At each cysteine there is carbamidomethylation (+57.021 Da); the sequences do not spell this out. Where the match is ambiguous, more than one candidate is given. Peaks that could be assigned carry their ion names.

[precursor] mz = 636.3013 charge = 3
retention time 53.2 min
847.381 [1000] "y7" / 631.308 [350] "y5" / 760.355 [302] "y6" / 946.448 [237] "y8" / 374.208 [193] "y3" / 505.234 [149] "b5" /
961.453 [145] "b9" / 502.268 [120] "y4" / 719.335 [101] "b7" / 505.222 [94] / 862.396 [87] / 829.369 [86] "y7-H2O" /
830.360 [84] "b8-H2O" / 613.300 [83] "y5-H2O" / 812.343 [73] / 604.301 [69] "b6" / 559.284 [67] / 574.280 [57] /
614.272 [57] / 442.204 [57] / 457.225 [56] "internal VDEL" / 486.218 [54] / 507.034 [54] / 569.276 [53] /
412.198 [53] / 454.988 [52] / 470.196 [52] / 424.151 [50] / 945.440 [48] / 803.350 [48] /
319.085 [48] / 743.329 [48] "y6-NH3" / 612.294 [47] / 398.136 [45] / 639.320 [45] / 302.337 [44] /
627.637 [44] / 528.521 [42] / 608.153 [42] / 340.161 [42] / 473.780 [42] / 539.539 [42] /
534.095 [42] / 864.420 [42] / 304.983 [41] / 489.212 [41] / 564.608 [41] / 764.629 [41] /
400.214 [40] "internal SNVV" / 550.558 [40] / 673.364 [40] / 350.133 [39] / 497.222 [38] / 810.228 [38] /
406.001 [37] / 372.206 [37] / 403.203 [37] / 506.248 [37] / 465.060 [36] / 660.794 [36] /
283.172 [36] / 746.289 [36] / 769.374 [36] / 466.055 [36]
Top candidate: FGSNVVDELVSEEQAQR, probability 99%
Formula: C80H127N23O31 | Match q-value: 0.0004 | Observed mass: 1905.882 Da

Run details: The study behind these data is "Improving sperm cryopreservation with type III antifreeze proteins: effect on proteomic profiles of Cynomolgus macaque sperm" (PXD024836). The sample: organism: Macaca fascicularis; material: sperm. The proteins had been digested by trypsin. Instrument for these spectra: timsTOF Pro.